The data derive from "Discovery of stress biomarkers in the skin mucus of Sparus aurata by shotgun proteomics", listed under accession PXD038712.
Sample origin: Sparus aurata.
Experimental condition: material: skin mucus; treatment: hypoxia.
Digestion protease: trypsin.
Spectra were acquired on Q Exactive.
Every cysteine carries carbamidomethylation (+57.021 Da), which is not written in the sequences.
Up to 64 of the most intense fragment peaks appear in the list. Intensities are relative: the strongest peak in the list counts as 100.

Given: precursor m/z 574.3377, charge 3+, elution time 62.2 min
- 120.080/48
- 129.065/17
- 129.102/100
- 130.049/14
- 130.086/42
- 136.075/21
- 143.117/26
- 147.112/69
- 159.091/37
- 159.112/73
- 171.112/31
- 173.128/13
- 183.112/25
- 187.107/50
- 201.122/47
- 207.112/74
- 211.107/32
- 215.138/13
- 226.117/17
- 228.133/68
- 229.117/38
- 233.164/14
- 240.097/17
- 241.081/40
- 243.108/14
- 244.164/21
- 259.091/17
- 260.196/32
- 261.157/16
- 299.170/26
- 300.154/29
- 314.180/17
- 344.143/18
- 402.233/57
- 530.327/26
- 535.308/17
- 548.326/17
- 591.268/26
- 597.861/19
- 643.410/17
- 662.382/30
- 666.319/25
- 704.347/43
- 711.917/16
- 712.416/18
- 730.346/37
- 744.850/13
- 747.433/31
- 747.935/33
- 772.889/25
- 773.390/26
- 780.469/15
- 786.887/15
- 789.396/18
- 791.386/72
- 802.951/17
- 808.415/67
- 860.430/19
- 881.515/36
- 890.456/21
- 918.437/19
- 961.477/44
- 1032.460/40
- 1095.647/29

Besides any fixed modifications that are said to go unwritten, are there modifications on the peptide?
No, none.

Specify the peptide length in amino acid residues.
Residues: 16.

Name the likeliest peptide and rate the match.
  VQAVEVTITHLKPGTK [almost certain]

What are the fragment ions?
* 147.112 = y1
* 402.233 = y4
* 530.327 = y5
* 643.410 = y6
* 780.469 = y7
* 881.515 = y8
* 1095.647 = y10
* 548.326 = y10^2+
* 597.861 = y11^2+
* 662.382 = y12^2+
* 711.917 = y13^2+
* 747.433 = y14^2+
* 228.133 = b2
* 299.170 = b3
* 129.102 = y1-H2O
* 130.086 = y1-NH3
* 802.951 = y15-NH3^2+
* 211.107 = b2-NH3
* 300.154 = int AVE
* 712.416 = y13^2+ isotope
* 747.935 = y14^2+ isotope

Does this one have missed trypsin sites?
None.

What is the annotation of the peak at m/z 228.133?
The ion observed at m/z 228.133 is b2. It represents the first 2 residues (VQ), charge 1+.

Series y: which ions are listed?
y1, y4, y5, y6, y7, y8, y10, y11, y12, y13 and y14.